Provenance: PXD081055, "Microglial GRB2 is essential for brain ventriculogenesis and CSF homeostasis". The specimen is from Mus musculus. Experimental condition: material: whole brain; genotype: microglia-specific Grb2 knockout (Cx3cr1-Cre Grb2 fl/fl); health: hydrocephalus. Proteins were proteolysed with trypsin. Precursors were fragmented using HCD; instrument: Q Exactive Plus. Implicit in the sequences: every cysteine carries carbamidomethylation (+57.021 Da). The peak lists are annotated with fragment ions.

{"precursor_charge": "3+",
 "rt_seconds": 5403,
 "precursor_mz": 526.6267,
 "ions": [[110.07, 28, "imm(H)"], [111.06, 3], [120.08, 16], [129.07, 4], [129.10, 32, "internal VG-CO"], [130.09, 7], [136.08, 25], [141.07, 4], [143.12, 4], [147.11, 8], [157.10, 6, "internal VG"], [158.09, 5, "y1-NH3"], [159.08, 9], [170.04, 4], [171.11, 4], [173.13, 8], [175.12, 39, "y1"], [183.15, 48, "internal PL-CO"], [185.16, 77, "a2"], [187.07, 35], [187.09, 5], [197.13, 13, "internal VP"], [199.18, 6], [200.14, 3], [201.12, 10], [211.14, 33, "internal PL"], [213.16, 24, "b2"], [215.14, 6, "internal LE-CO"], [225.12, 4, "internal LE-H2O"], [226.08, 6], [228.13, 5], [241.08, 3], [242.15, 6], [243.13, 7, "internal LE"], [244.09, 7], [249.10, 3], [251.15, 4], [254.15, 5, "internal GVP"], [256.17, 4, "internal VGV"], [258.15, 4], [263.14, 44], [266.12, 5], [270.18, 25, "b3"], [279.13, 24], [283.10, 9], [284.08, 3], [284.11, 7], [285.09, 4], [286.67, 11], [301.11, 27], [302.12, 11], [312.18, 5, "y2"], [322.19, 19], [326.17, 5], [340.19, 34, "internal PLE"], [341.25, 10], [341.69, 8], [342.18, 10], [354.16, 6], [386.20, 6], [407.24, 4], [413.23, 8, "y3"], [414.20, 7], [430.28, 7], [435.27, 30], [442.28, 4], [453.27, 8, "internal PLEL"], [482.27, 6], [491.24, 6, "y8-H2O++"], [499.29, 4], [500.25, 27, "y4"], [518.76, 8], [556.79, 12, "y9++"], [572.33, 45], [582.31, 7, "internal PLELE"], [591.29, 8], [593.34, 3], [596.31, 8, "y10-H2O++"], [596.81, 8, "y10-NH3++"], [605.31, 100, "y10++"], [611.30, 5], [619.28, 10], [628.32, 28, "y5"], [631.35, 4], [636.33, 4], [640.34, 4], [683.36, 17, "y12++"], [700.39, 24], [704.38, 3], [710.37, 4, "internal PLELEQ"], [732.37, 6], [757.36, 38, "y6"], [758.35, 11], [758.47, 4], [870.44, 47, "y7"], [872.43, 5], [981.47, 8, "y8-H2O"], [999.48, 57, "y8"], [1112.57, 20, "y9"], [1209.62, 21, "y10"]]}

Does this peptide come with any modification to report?
No, there is none to report.

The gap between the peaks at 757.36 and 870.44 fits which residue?
gap=113.08; residue=leucine or isoleucine (L/I); residue mass=113.08

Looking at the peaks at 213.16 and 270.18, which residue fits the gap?
The residue mass of glycine (G) is 57.02, which matches the gap of 57.02.

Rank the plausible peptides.
IVGVPLELEQSTHR (prob. 0.99)

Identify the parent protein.
Leucine-rich repeat-containing protein 7 (Lrrc7, Q80TE7), residues 816 to 829.

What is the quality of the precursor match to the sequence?
By calculation the m/z is 526.6264, which means an error of +0.6 ppm.

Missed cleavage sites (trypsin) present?
Count: 0.